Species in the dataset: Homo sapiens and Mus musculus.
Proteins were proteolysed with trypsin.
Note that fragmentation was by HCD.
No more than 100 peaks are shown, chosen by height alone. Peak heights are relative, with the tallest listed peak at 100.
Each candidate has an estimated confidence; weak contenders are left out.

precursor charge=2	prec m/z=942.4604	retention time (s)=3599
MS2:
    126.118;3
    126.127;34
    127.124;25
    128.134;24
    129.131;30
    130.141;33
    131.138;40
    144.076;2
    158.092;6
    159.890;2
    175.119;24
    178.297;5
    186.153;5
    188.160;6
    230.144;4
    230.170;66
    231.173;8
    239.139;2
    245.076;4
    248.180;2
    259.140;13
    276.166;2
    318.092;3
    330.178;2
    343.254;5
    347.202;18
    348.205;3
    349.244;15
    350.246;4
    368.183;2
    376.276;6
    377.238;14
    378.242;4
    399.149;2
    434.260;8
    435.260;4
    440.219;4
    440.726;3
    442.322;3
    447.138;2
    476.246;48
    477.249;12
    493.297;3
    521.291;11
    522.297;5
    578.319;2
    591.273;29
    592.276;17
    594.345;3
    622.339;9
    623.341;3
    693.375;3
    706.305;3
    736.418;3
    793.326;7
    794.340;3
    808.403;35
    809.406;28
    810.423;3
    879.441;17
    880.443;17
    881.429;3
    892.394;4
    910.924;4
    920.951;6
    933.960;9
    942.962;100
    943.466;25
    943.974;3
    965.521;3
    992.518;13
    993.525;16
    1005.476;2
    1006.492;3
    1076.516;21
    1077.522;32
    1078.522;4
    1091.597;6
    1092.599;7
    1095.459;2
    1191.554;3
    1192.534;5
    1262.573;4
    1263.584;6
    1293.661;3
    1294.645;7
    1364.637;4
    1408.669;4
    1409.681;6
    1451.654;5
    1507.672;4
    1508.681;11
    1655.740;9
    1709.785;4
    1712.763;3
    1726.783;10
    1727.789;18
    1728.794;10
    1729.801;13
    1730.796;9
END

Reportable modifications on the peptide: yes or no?
Yes, a TMT 6/10/11-plex tag on the N-terminus.

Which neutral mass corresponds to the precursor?
It is 1882.906 Da, since (m/z − 1.00728) × 2 gives that value.

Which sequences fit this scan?
[TMT6plex]-FGSTADALVSDDEATR (0.99)

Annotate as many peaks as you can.
230.17 cleaved tag
476.25 y4
131.14 reporter
808.40 b6
126.13 reporter
130.14 reporter
129.13 reporter
591.27 y5
809.41 b6 isotope
127.12 reporter
175.12 y1
128.13 reporter
1076.52 y10
347.20 y3
879.44 b7
880.44 b7 isotope
592.28 y5 isotope
993.53 b8 isotope
349.24 a1
377.24 b1
992.52 b8
259.14 y2-17
477.25 y4 isotope
521.29 b3
933.96 prec-17(2+)
622.34 b4
434.26 b2
231.17 cleaved tag isotope
793.33 y7
1092.60 b9 isotope
158.09 y1-17
1409.68 b12 isotope
1091.60 b9
522.30 b3 isotope
1408.67 b12
1507.67 y15
350.25 a1 isotope
378.24 b1 isotope
435.26 b2 isotope
1709.79 b15
1262.57 y12
892.39 y8
245.08 int. DE
623.34 b4 isotope
126.12 reporter
706.31 y6
348.21 y3 isotope
318.09 int. SDD
493.30 a3
594.35 a4
693.38 b5
1191.55 y11
1293.66 b11
330.18 y3-17
1005.48 y9
276.17 y2

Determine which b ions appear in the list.
b1, b2, b3, b4, b5, b6, b7, b8, b9, b11, b12 and b15.

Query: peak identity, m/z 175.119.
The signal at m/z 175.119 corresponds to y1, namely the last residue (R), charge 1+.

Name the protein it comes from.
Transport and Golgi organization protein 1 homolog (Mia3, Q8BI84, Mus musculus), residues 281 to 296.